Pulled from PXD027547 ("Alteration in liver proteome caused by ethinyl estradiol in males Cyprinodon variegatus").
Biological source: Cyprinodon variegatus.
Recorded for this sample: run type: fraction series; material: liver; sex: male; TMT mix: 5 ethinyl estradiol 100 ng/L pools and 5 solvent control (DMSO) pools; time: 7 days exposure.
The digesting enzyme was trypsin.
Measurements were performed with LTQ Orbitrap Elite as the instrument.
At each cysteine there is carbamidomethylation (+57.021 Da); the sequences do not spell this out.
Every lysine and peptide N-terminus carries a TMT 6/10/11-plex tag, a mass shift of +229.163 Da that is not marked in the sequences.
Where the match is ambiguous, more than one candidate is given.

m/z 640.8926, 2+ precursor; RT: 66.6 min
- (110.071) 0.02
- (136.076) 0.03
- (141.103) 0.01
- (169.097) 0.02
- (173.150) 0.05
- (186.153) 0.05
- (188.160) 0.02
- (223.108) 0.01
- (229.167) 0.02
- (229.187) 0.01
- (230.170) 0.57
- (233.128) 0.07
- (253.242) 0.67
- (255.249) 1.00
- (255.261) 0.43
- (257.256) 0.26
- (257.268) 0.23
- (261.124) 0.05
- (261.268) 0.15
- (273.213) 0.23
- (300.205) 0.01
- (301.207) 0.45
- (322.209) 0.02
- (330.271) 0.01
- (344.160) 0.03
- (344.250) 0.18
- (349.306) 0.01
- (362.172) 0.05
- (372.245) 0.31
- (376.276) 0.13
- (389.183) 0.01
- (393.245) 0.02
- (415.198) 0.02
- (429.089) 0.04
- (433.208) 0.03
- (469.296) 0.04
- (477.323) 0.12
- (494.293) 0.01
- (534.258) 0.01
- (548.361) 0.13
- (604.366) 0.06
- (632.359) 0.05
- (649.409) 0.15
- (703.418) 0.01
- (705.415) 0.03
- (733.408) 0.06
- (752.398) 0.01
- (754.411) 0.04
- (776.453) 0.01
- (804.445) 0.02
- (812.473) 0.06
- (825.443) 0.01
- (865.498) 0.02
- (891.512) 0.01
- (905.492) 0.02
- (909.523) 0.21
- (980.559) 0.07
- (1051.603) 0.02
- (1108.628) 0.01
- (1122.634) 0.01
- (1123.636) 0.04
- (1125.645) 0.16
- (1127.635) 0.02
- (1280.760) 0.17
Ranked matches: {"AAPYTATK": "very likely"}
Mods: only the fixed ones
Mass error: +12.8 ppm
Explained intensity: 47%
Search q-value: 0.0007
Protein's organism: Cyprinodon variegatus
Observed mass: 1279.771 Da
Peptide ends: one end was not made by the enzyme
Order not fixed by the main ion series: none
Fragment ions:
| m/z | ion |
|---|---|
| 136.076 | immonium Y |
| 230.170 | intact tag |
| 273.213 | a1 |
| 301.207 | b1 |
| 344.160 | internal PYT-H2O |
| 344.250 | a2 |
| 362.172 | internal PYT |
| 372.245 | b2 |
| 376.276 | y1 |
| 433.208 | internal APYT |
| 469.296 | b3 |
| 477.323 | y2 |
| 534.258 | internal PYTAT |
| 548.361 | y3 |
| 604.366 | a4 |
| 632.359 | b4 |
| 649.409 | y4 |
| 705.415 | a5 |
| 733.408 | b5 |
| 776.453 | a6 |
| 804.445 | b6 |
| 812.473 | y5 |
| 891.512 | y6-H2O |
| 905.492 | b7 |
| 909.523 | y6 |
| 980.559 | y7 |
| 1280.760 | parent |